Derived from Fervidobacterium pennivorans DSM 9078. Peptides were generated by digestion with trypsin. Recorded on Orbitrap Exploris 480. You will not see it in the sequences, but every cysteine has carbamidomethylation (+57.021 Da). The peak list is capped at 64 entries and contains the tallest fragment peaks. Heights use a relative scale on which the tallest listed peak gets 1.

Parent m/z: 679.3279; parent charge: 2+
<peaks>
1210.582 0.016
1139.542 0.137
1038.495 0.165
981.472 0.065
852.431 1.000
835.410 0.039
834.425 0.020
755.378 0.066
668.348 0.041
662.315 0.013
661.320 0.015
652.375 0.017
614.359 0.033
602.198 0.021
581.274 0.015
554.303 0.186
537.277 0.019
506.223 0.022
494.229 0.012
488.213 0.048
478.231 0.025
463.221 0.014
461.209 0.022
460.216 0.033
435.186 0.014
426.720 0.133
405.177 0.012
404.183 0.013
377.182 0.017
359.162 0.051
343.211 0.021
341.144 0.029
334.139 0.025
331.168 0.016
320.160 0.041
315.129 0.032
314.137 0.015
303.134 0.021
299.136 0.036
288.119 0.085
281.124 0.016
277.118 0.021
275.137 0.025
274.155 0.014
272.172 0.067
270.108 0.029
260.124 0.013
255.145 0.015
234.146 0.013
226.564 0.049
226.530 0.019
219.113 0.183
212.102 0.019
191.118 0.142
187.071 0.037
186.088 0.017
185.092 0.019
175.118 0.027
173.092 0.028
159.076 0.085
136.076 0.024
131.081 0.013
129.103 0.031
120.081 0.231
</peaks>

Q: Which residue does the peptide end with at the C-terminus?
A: Arginine, i.e. R.

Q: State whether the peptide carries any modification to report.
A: No.

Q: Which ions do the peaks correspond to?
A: y1 = 175.118, y2 = 272.172, y3 = 343.211, y5 = 554.303, y6 = 668.348, y7 = 755.378, y8 = 852.431, y8²⁺ = 426.720, y9 = 981.472, y10 = 1038.495, y11 = 1139.542, y12 = 1210.582, b2 = 219.113, b3 = 320.160, b4 = 377.182, b5 = 506.223, y2-NH3 = 255.145, y5-NH3 = 537.277, y8-H2O = 834.425, y8-NH3 = 835.410, b5-H2O = 488.213, a2 = 191.118, a5 = 478.231, int. TG-CO = 131.081, int. TG = 159.076, int. AT = 173.092, int. PS = 185.092, int. NA = 186.088, int. GE = 187.071, int. NP = 212.102, int. TGE-H2O = 270.108, int. PSN-H2O = 281.124, int. TGE = 288.119, int. PSN = 299.136, imm. F = 120.081

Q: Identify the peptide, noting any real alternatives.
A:
1. FATGEPSNPNAPR (high, 99%)

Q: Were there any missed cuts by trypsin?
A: No.

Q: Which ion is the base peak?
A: It is y8 at m/z 852.431: the last 8 residues (PSNPNAPR), charge 1+.

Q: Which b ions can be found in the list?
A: b2, b3, b4 and b5.

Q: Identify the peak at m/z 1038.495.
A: The peak at m/z 1038.495 is the ion y10, which here means the last 10 residues (GEPSNPNAPR), charge 1+.